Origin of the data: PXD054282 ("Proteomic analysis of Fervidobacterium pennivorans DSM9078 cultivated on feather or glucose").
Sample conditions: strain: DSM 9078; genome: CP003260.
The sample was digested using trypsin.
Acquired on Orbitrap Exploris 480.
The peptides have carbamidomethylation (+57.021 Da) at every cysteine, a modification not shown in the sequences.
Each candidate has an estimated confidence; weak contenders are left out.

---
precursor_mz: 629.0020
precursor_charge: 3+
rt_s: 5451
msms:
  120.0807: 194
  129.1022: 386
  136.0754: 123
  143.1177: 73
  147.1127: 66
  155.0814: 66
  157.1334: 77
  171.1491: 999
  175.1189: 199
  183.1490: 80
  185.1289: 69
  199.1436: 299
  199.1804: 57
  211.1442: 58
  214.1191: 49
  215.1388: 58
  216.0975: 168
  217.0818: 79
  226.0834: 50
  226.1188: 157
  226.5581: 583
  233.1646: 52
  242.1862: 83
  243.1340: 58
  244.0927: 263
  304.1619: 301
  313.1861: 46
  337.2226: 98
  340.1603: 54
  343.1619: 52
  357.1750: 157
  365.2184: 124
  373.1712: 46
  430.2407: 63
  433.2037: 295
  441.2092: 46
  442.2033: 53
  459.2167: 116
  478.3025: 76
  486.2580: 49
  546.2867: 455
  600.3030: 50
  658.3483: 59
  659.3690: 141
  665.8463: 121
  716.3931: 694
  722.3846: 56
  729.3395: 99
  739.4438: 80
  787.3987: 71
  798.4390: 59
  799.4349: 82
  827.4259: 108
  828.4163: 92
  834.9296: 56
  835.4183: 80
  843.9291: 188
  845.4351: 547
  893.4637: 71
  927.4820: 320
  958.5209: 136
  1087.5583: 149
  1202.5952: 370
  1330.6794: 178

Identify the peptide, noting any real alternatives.
VVNELKDEIEGLLEER, 99%

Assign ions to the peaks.
171.15 is a2, 716.39 is y6, 845.44 is y7, 546.29 is y4, 1202.60 is y10, 927.48 is b8, 304.16 is y2, 199.14 is b2, 433.20 is y3, 244.09 is internal-NE, 175.12 is y1, 843.93 is y14++, 1330.68 is y11, 216.10 is internal-NE-CO, 357.18 is internal-NEL, 1087.56 is y9, 659.37 is y5, 958.52 is y8, 665.85 is y11++, 827.43 is y7-H2O, 828.42 is y7-NH3, 242.19 is internal-LK, 835.42 is y14-NH3++, 893.46 is y15++, 798.44 is b7, 243.13 is internal-EL, 215.14 is internal-EL-CO, 722.38 is y12++, 834.93 is y14-H2O++, 343.16 is internal-VNE, 226.08 is internal-NE-H2O, 214.12 is internal-VN, 486.26 is internal-ELKD, 373.17 is internal-KDE, 313.19 is b3

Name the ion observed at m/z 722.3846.
What appears at m/z 722.3846 is y12++, namely the last 12 residues (LKDEIEGLLEER), charge 2+.

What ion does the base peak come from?
The peak at m/z 171.1491 comes from a2, that is, the first 2 residues (VV), charge 1+, minus CO.